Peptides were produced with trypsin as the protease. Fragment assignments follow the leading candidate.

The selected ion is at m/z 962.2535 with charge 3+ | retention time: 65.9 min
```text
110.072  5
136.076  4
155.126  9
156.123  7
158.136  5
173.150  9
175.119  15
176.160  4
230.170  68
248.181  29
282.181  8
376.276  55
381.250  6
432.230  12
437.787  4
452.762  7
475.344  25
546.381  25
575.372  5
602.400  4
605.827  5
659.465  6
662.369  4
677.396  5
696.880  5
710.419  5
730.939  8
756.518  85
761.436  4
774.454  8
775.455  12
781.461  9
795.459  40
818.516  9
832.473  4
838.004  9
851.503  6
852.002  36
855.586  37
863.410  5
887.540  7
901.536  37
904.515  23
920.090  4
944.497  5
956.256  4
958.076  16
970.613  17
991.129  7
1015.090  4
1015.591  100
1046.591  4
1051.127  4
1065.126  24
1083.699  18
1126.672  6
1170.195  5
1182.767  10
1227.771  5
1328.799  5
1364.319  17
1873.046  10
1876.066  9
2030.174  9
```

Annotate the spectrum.
y1+ +K(+229.16) at 376.276, y2+ +V at 475.344, y3+ +A at 546.381, y4+ +L at 659.465, y5+ +P at 756.518, y6+ +V at 855.586, y7+ +D at 970.613, y8+ +I at 1083.699, y9+ +V at 1182.767, y13++ at 920.090, y15++ +AA at 991.129, y17+++ +K(+229.16)D at 818.516, b2+ +(+229.16)-SD at 432.230, b4+ +K(+229.16)D at 904.515, b4++ at 452.762, b6+ +AA at 1046.591, b8++ +GK(+229.16) at 730.939, b9++ +E at 795.459, b10++ +I at 852.002, b11++ +V at 901.536, b12++ +I at 958.076, b13+ +D at 2030.174, b13++ at 1015.591, b14++ +V at 1065.126, b16++ +PL at 1170.195, p-H2O+++ at 956.256, int. PLA at 282.181, int. VPLA at 381.250, cleaved tag at 230.170

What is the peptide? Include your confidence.
(+229.16)-SDK(+229.16)DAAGK(+229.16)EIVIDVPLAVK(+229.16), probability 99%